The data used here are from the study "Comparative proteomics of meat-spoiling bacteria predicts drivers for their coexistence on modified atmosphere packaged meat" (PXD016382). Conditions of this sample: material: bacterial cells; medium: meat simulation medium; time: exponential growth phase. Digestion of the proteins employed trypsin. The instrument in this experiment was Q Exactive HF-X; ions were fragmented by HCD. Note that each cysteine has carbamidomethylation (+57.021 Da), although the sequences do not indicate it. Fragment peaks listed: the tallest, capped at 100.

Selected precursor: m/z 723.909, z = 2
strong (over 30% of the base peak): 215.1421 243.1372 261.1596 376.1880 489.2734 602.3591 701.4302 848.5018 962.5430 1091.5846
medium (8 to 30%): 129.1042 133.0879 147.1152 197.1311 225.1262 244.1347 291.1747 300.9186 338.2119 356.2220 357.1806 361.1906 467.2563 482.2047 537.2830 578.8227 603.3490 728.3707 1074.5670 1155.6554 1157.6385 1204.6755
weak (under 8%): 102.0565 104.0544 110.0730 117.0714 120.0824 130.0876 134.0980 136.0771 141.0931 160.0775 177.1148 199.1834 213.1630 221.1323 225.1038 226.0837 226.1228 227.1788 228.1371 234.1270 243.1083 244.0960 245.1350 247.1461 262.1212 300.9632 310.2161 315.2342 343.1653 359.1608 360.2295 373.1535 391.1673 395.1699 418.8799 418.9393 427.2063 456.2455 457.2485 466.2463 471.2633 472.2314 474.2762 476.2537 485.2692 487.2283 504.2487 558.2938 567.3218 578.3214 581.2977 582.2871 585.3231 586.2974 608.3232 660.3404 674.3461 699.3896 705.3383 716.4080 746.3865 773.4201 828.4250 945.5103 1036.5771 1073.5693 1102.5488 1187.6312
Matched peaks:
| m/z | ion |
|---|---|
| 147.1152 | y1 +K |
| 261.1596 | y2 +N |
| 376.1880 | y3 +D |
| 489.2734 | y4 +L |
| 602.3591 | y5 +L |
| 701.4302 | y6 +V |
| 848.5018 | y7 +F |
| 962.5430 | y8 +N |
| 1091.5846 | y9 +E |
| 1204.6755 | y10 +L |
| 243.1372 | b2 +EL |
| 356.2220 | b3 +L |
| 485.2692 | b4 +E |
| 746.3865 | b6 +NF |
| 129.1042 | y1-18 |
| 130.0876 | y1-17 |
| 244.1347 | y2-17 |
| 359.1608 | y3-17 |
| 471.2633 | y4-18 |
| 945.5103 | y8-17 |
| 1073.5693 | y9-18 |
| 1074.5670 | y9-17 |
| 225.1262 | b2-18 |
| 338.2119 | b3-18 |
| 467.2563 | b4-18 |
| 581.2977 | b5-18 |
| 582.2871 | b5-17 |
| 728.3707 | b6-18 |
| 828.4250 | b7-17 |
| 102.0565 | a1 |
| 215.1421 | a2 |
| 199.1834 | int(LL-28) |
| 213.1630 | int(VL) |
| 226.0837 | int(EN-18) |
| 227.1788 | int(LL) |
| 234.1270 | int(NF-28) |
| 244.0960 | int(EN) |
| 247.1461 | int(FV) |
| 262.1212 | int(NF) |
| 343.1653 | int(LDN) |
| 357.1806 | int(LEN) |
| 361.1906 | int(NFV) |
| 373.1535 | int(ENF-18) |
| 391.1673 | int(ENF) |
| 474.2762 | int(NFVL) |
| 504.2487 | int(LENF) |
| 120.0824 | immonium F |
Candidate sequences: {"ELLENFVLLDNK": 0.99}
Mods: none; Elemental formula: C66H107N15O21; Calculated monoisotopic mass: 1445.7766 Da; Intensity explained: 72%; Cleavages seen: 10 of 11; Source protein: Serine--tRNA ligase (serS, A0A2R8A418); Protein positions: 26-37; Organism: Carnobacterium divergens; Measured neutral mass: 1445.803 Da